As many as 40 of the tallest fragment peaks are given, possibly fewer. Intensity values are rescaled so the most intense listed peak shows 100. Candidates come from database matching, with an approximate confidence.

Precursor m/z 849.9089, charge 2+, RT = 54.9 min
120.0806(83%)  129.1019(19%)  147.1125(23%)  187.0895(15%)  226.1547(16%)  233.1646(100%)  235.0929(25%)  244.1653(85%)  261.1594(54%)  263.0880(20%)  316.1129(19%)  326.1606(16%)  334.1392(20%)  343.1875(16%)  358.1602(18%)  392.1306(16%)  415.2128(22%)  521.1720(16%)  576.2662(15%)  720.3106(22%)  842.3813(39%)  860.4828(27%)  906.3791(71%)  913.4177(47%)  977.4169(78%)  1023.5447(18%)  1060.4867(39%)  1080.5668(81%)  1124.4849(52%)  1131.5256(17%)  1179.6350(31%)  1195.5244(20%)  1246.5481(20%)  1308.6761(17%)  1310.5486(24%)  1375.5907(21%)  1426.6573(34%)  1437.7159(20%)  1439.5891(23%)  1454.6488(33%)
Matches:
  WRPWYSTSGTTMPK isolated at M+1, probability 60%
Neutral mass: 1697.803 Da (M+1 peak)
Peak assignments:
120.0806(83%)[?]  129.1019(19%)[y_1-H2O]  147.1125(23%)[y_1]  187.0895(15%)[?]  226.1547(16%)[y_2-H2O]  233.1646(100%)[?]  235.0929(25%)[?]  244.1653(85%)[y_2]  261.1594(54%)[?]  263.0880(20%)[?]  316.1129(19%)[?]  326.1606(16%)[b_2-NH3]  334.1392(20%)[?]  343.1875(16%)[b_2]  358.1602(18%)[?]  392.1306(16%)[?]  415.2128(22%)[?]  521.1720(16%)[?]  576.2662(15%)[?]  720.3106(22%)[?]  842.3813(39%)[?]  860.4828(27%)[?]  906.3791(71%)[?]  913.4177(47%)[?]  977.4169(78%)[?]  1023.5447(18%)[?]  1060.4867(39%)[?]  1080.5668(81%)[?]  1124.4849(52%)[?]  1131.5256(17%)[?]  1179.6350(31%)[?]  1195.5244(20%)[?]  1246.5481(20%)[?]  1308.6761(17%)[?]  1310.5486(24%)[?]  1375.5907(21%)[?]  1426.6573(34%)[a_12]  1437.7159(20%)[?]  1439.5891(23%)[?]  1454.6488(33%)[b_12]

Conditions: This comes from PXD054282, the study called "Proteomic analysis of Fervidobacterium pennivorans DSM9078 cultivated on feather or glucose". Source species: Fervidobacterium pennivorans DSM 9078. The sample: strain: DSM 9078; genome: CP003260. The proteins were cleaved with trypsin. Instrument for these spectra: Orbitrap Exploris 480.